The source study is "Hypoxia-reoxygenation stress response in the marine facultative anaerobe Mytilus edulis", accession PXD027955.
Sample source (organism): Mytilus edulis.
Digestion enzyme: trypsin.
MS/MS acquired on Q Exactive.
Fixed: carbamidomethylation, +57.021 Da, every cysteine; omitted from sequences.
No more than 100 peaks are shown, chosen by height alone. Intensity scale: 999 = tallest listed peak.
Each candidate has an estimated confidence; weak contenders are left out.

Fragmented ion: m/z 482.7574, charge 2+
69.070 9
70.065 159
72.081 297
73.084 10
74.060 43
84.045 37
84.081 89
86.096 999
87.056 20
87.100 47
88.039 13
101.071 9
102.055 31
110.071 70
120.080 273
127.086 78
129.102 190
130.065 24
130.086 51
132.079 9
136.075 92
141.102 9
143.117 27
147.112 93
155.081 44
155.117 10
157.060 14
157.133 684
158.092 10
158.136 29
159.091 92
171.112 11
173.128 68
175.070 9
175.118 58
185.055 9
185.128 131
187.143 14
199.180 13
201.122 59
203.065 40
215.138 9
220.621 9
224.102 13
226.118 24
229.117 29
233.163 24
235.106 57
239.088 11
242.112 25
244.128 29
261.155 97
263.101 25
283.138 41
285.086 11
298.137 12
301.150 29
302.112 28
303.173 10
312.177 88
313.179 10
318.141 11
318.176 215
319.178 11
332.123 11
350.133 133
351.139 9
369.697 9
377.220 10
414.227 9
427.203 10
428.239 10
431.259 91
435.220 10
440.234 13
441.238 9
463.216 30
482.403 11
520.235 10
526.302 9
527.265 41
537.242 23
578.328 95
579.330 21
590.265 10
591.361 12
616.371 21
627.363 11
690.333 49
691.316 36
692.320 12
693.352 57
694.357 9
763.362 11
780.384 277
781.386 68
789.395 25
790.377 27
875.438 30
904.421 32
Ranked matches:
* ALSDFLGNK - 0.70
* ALSDFIGNK - 0.30
Measured neutral mass: 963.500 Da
Fragment assignments, assuming the first:
mz,ion
84.081,immonium K-NH3
86.096,immonium L/I
87.056,immonium N
87.100,immonium L/I 13C
88.039,immonium D
120.080,immonium F
129.102,y1-H2O
130.086,y1-NH3
143.117,LG-CO internal
147.112,y1
157.133,a2
158.136,a2 13C
171.112,LG internal
173.128,LS-CO internal
175.070,SD-CO internal
185.055,SD-H2O internal
185.128,b2
201.122,LS internal
203.065,SD internal
235.106,DF-CO internal
244.128,y2-NH3
261.155,y2
263.101,DF internal
301.150,y3-NH3
318.176,y3
319.178,y3 13C
332.123,SDF-H2O internal
350.133,SDF internal
351.139,SDF internal 13C
431.259,y4
463.216,LSDF internal
578.328,y5
579.330,y5 13C
693.352,y6
694.357,y6 13C
763.362,y7-NH3
780.384,y7
781.386,y7 13C